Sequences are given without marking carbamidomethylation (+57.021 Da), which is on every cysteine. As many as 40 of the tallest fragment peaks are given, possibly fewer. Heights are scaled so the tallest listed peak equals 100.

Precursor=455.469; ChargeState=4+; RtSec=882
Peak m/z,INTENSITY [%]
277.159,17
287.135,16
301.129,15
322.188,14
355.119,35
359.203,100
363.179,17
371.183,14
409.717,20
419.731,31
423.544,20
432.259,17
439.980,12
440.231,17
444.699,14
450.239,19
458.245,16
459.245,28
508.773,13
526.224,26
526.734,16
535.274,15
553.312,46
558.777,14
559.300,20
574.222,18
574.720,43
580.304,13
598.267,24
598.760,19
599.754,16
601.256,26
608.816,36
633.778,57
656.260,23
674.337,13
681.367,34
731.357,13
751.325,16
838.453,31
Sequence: CGHVFMATPHGAPPPSR 99%
Mods: only the fixed ones
Intensity explained: 47%
Backbone bonds with an ion: 9 of 16
Protein: Zinc finger/thioredoxin putative domain-containing protein (MXAN_3468, Q1D6Q8)
Species: Myxococcus xanthus
Neutral mass: 1817.847 Da
Residues whose order the peaks leave open: C1-H3, V4-F5, M6-A7, P15-R17
Peak identities:
m/z 277.159: y5^2+
m/z 301.129: b5^2+
m/z 355.119: b3
m/z 359.203: y3
m/z 363.179: int PHGA
m/z 409.717: y8^2+
m/z 458.245: y9^2+
m/z 508.773: y10^2+
m/z 535.274: y11-H2O^2+
m/z 553.312: y5
m/z 598.267: b11^2+
m/z 601.256: b5
m/z 633.778: b12^2+
m/z 674.337: y13-H2O^2+
m/z 681.367: y7

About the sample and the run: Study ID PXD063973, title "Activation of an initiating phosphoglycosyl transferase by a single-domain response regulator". Sample origin: Myxococcus xanthus DK 1622. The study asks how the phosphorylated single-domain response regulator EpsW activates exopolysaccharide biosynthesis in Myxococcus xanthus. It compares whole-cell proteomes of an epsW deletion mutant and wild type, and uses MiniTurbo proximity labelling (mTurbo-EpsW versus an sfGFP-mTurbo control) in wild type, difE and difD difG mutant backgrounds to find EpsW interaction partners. Experimental condition: strain: DK1622 background; material: cells. Digestion protease: trypsin. Spectra from Orbitrap Exploris 480, fragmentation method HCD.